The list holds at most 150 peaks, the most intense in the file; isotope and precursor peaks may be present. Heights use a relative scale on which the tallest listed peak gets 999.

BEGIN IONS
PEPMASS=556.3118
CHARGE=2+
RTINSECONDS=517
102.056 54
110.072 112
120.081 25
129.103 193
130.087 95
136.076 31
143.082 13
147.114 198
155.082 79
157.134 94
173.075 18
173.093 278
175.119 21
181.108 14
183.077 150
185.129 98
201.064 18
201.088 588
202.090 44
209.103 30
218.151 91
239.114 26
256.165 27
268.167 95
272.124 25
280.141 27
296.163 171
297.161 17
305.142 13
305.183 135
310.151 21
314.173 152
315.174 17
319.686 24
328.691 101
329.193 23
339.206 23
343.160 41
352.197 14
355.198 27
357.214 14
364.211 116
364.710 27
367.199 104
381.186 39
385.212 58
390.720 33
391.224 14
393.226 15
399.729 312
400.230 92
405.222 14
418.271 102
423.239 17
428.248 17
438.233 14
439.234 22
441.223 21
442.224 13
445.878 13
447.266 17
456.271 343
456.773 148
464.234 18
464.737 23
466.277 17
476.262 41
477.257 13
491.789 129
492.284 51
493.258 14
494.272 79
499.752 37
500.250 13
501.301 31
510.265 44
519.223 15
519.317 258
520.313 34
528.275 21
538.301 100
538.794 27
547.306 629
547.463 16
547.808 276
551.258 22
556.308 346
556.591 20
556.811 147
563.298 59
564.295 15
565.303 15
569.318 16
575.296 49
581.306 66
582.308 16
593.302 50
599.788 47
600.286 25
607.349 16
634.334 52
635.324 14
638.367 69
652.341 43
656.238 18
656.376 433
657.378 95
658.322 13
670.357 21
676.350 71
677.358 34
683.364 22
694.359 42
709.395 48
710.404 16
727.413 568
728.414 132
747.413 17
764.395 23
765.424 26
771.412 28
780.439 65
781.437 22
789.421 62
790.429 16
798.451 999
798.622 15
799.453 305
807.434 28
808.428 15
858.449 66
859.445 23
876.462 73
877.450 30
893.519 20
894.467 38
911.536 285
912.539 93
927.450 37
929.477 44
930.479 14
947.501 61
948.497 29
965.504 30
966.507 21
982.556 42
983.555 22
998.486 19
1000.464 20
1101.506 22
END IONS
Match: EAIAAHTLSAK
Certainty: near certain
Mods: none
Calculated mass: 1110.6033 Da
Precursor mass error: +5.1 ppm
Explained intensity: 81%
Bond coverage: 10 of 10
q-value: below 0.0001
Source protein: Ferritin-related protein (DEACI_2869, A0A8S0XC94)
Taxon: Acididesulfobacillus acetoxydans
Residues the ladder does not order: none
Fragment annotation: a1 at 102.056, Imm-H at 110.072, y1-H2O at 129.103, y1-NH3 at 130.087, internal-AA at 143.082, y1 at 147.114, internal-AI-CO at 157.134, a2 at 173.093, internal-AH-CO at 181.108, b2-H2O at 183.077, internal-AI at 185.129, b2 at 201.088, b2 13C at 202.090, internal-AH at 209.103, y2 at 218.151, internal-HT at 239.114, internal-AIA at 256.165, internal-AAH at 280.141, b3-H2O at 296.163, y3 at 305.183, internal-AHT at 310.151, b3 at 314.173, b3 13C at 315.174, y6-H2O++ at 319.686, y6++ at 328.691, y6++ 13C at 329.193, internal-HTL at 352.197, a4 at 357.214, y7++ at 364.211, y7++ 13C at 364.710, b4-H2O at 367.199, b4 at 385.212, y8-H2O++ at 390.720, y8-H2O++ 13C at 391.224, internal-IAAH at 393.226, y8++ at 399.729, y8++ 13C at 400.230, y4 at 418.271, internal-AHTL at 423.239, b5-H2O at 438.233, internal-HTLS at 439.234, y9-H2O++ at 447.266, y9++ at 456.271, y9++ 13C at 456.773, y10++ at 491.789, y5-H2O at 501.301, y5 at 519.317, prec-H2O++ at 547.306, prec-H2O++ 13C at 547.808, prec++ at 556.308, prec++ 13C at 556.811, b6-H2O at 575.296, b6 at 593.302, y6-H2O at 638.367, y6 at 656.376, y6 13C at 657.378, b7-H2O at 676.350, b7-H2O 13C at 677.358, b7 at 694.359, y7 at 727.413, y7 13C at 728.414, y8-H2O at 780.439, y8-H2O 13C at 781.437, y8 at 798.451, y8 13C at 799.453, b8 at 807.434, b9-H2O at 876.462, y9-H2O at 893.519, b9 at 894.467, y9 at 911.536, y9 13C at 912.539, b10-H2O at 947.501, b10-H2O 13C at 948.497, b10 at 965.504, b10 13C at 966.507

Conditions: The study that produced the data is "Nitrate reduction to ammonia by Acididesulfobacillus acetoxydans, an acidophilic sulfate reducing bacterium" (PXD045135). This sample is of Acididesulfobacillus acetoxydans origin. Sample details: strain: DSM 29876; material: cells; medium: anoxic basal medium with glycerol and yeast extract; time: mid-exponential phase; treatment: nitrate as electron acceptor (20 mM nitrate). Protease for the digest: trypsin. The instrument was Orbitrap Exploris 480, and the fragmentation method was HCD.